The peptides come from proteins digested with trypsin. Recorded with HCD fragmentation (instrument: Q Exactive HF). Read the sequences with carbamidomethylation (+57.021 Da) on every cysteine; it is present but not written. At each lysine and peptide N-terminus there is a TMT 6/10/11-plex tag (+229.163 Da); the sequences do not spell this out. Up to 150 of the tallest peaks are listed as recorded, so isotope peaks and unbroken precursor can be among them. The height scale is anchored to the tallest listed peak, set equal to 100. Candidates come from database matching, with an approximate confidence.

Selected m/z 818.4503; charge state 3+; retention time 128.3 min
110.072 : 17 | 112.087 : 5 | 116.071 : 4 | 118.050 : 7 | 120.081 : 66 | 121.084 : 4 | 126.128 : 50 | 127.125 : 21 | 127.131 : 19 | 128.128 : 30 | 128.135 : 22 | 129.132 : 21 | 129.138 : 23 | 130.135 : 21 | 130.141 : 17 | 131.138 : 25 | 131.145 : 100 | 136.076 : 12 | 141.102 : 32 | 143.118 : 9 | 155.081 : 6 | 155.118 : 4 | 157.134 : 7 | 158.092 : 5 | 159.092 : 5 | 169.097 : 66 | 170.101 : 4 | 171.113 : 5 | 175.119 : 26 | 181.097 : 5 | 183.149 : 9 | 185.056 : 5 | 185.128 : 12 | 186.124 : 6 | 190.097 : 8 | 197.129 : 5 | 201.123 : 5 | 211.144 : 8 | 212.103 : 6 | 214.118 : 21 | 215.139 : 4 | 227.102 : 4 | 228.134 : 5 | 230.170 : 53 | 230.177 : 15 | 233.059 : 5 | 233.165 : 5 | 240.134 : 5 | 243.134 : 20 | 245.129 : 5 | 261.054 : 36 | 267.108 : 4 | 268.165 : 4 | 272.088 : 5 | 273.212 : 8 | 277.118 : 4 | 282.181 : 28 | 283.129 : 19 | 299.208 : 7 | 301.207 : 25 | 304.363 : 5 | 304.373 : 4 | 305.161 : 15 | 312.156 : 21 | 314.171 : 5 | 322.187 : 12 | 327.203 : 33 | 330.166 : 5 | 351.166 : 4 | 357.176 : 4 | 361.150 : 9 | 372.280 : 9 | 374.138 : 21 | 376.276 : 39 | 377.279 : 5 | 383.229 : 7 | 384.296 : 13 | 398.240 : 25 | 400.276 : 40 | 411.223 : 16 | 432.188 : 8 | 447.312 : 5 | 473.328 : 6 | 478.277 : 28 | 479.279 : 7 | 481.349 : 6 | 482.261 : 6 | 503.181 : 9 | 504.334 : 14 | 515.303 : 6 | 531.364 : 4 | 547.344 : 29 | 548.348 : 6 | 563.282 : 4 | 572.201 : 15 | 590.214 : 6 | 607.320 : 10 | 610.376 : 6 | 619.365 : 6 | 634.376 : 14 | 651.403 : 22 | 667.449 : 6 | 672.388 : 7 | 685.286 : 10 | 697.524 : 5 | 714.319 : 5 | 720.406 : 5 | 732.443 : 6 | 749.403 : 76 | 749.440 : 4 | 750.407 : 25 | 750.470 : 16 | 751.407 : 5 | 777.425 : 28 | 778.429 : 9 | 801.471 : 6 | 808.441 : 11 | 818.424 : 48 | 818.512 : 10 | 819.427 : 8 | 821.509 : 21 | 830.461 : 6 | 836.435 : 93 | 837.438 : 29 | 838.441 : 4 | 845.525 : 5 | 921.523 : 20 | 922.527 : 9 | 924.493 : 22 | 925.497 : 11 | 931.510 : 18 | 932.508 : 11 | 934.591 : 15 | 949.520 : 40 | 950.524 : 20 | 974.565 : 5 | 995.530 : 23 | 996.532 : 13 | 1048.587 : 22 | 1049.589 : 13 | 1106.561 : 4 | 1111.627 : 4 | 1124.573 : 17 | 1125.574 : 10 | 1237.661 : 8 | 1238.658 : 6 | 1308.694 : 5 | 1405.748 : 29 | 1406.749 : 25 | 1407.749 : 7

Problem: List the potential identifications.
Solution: AVFSDSLVPALEAFGLEGVFR
Confidence: very high, 99%

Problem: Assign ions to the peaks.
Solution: y1 175.119; y2 322.187; y4 478.277; y5 607.320; y6 720.406; y7 777.425; y8 924.493; y9 995.530; y10 1124.573; y11 1237.661; y12 1308.694; y13 1405.748; b1 301.207; b2 400.276; b3 547.344; b4 634.376; b5 749.403; b6 836.435; b7 949.520; b8 1048.587; y1-NH3 158.092; y2-NH3 305.161; y10-H2O 1106.561; b7-H2O 931.510; a1 273.212; a2 372.280; a6 808.441; a7 921.523; int. PA-CO 141.102; int. GL-CO 143.118; int. AL-CO 157.134; int. PA 169.097; int. GL 171.113; int. AL 185.128; int. VP 197.129; int. SL 201.123; int. LE-CO 215.139; int. LE 243.134; int. VPA 268.165; int. PAL 282.181; int. ALE 314.171; int. GLEG 357.176; int. PALE 411.223; int. PALEA 482.261; immonium R-NH3 112.087; immonium F 120.081; tag ion 230.170; reporter 126.128; reporter 127.125; reporter 127.131; reporter 128.128; reporter 128.135; reporter 129.132; reporter 129.138; reporter 130.135; reporter 130.141; reporter 131.138; reporter 131.145; immonium F 13C 121.084; int. PA 13C 170.101; y4 13C 479.279; b3 13C 548.348; b5 13C 750.407; b5 13C2 751.407; y7 13C 778.429; b6 13C 837.438; b6 13C2 838.441; a7 13C 922.527; y8 13C 925.497; b7-H2O 13C 932.508; b7 13C 950.524; y9 13C 996.532; b8 13C 1049.589; y10 13C 1125.574; y11 13C 1238.658; y13 13C 1406.749; y13 13C2 1407.749

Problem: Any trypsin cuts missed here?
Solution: Zero missed sites.

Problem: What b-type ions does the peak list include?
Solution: b1, b2, b3, b4, b5, b6, b7 and b8.

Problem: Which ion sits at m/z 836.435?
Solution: m/z 836.435 corresponds to b6, i.e. the first 6 residues (AVFSDS), charge 1+.

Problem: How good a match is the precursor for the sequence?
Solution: Calculated m/z 818.4474 implies an error of +3.5 ppm.